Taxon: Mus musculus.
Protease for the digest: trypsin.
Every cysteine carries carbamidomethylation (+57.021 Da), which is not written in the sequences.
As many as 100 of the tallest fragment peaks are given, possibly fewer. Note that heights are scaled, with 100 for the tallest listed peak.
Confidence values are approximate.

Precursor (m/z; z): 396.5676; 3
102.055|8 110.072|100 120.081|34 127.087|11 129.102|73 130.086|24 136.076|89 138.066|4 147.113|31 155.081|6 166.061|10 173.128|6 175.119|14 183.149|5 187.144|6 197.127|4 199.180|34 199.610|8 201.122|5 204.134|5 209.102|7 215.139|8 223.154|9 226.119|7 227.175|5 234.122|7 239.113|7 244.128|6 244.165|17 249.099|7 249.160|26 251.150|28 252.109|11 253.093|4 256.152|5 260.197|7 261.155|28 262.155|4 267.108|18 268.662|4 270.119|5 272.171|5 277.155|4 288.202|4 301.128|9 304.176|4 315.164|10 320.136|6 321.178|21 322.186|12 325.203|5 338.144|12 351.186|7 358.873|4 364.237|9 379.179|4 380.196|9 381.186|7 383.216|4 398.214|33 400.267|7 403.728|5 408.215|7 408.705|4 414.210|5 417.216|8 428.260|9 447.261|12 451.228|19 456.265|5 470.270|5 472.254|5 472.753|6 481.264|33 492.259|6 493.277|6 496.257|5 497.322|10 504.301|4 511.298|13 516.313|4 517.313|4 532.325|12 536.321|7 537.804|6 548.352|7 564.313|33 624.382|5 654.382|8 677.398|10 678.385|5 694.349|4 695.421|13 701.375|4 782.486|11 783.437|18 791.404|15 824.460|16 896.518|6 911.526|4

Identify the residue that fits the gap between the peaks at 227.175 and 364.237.
Taking the difference yields 137.062, in agreement with histidine (H), residue mass 137.059.

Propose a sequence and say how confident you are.
LLHEALLHNK 0.99

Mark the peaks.
147.113 -> y1; 261.155 -> y2; 398.214 -> y3; 199.610 -> y3²⁺; 511.298 -> y4; 256.152 -> y4²⁺; 624.382 -> y5; 695.421 -> y6; 824.460 -> y7; 481.264 -> y8²⁺; 321.178 -> y8³⁺; 537.804 -> y9²⁺; 358.873 -> y9³⁺; 227.175 -> b2; 364.237 -> b3; 493.277 -> b4; 564.313 -> b5; 677.398 -> b6; 129.102 -> y1-H2O; 130.086 -> y1-NH3; 244.128 -> y2-NH3; 381.186 -> y3-NH3; 403.728 -> y7-H2O²⁺; 472.254 -> y8-H2O²⁺; 472.753 -> y8-NH3²⁺; 199.180 -> a2; 536.321 -> a5; 320.136 -> internal-HEA-H2O; 338.144 -> internal-HEA; 451.228 -> internal-LHEA; 102.055 -> imm. E; 110.072 -> imm. H